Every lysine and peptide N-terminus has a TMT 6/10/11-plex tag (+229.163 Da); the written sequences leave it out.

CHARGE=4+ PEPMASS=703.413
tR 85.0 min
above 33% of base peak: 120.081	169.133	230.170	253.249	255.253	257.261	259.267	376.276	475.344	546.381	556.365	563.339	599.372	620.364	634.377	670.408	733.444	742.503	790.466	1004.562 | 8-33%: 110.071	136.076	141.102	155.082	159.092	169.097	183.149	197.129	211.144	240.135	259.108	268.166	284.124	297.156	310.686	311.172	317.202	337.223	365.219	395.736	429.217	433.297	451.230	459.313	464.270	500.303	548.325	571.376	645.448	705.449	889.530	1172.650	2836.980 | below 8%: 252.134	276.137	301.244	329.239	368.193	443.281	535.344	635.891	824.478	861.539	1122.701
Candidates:
- SFVAVGVDPAIM(+15.99)GVGPAAAIPVAVK, 99%
Mods: oxidation on M12
Chemical formula: C124[13C]8H218N28[15N]2O34S
Theoretical neutral mass: 2809.6182 Da
Explained intensity: 58%
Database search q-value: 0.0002
Taxon: Pisum sativum
Measured neutral mass: 2809.623 Da
Peak labels: 376.276 is y1 +K; 475.344 is y2 +V; 546.381 is y3 +A; 645.448 is y4 +V; 742.503 is y5 +P; 317.202 is b1 +S; 464.270 is b2 +F; 563.339 is b3 +V; 634.377 is b4 +A; 733.444 is b5 +V; 790.466 is b6 +G; 889.530 is b7 +V; 1004.562 is b8 +D; 1172.650 is b10 +PA; 535.344 is a3; 705.449 is a5; 861.539 is a7; 141.102 is internal-PA-CO; 155.082 is internal-GP; 169.097 is internal-PA; 169.133 is internal-PV-CO; 183.149 is internal-IP-CO; 197.129 is internal-PV; 211.144 is internal-IP; 240.135 is internal-PAA; 268.166 is internal-PVA; 284.124 is internal-DPA; 297.156 is internal-GPAA; 311.172 is internal-GVGP; 429.217 is internal-PAIM(+15.99); 120.081 is immonium F; 230.170 is tag ion

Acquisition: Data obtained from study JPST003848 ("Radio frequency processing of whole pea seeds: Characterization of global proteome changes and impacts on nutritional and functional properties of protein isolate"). Taxon: Lathyrus oleraceus subsp. oleraceus. Cleaved with trypsin. Mass spectrometer used: Q Exactive.